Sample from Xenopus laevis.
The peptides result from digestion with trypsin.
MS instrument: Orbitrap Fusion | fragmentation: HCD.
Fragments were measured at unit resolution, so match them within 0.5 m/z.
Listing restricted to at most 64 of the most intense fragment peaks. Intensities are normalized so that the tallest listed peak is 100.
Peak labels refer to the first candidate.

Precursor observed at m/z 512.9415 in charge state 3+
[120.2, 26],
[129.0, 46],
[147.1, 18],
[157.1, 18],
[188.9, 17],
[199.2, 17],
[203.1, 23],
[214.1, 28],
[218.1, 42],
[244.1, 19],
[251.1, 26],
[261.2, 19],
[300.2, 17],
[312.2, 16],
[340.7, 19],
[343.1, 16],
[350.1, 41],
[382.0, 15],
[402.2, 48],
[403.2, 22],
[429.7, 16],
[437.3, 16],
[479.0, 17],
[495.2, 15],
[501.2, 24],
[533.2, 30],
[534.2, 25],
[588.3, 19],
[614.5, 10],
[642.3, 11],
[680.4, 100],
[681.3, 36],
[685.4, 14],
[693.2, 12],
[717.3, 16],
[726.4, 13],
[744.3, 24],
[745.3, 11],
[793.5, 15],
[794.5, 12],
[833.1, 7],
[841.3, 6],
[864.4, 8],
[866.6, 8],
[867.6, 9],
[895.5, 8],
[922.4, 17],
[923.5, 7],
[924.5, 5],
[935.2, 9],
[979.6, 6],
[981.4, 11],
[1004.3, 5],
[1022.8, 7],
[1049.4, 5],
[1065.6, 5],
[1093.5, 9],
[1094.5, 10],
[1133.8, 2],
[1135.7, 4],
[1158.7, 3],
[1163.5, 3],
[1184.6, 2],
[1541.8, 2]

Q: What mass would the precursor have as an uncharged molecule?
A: 1535.803 Da; that is (m/z − 1.00728) times 3.

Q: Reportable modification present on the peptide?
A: No modification to report.

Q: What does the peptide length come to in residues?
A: The peptide is 14 residues long.

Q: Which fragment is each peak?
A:
147.1 y1 +K
218.1 y2 +A
402.2 y4 +AI
533.2 y5 +M
680.4 y6 +F
340.7 y6++
793.5 y7 +I
922.4 y8 +E
188.9 b2 +TS
501.2 b5 +VNV
251.1 b5++
744.3 b7 +NE
429.7 b8++ +I
1004.3 b9 +F
129.0 y1-H2O
681.3 y6 M+1
745.3 b7 M+1
923.5 y8 M+1

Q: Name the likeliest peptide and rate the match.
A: TSVNVNEIFMAIAK (near certain, 99%)

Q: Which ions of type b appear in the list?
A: b2, b5, b7, b8 and b9.

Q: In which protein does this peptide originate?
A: small monomeric GTPase (rab5a.L, Q7ZYB0), residues 167 to 180; number of other genes with the same peptide: 1.

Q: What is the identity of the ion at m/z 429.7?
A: The annotation at m/z 429.7 is b8++, which stands for the first 8 residues (TSVNVNEI), charge 2+.

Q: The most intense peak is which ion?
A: Identity of m/z 680.4: y6 - the last 6 residues (FMAIAK), charge 1+.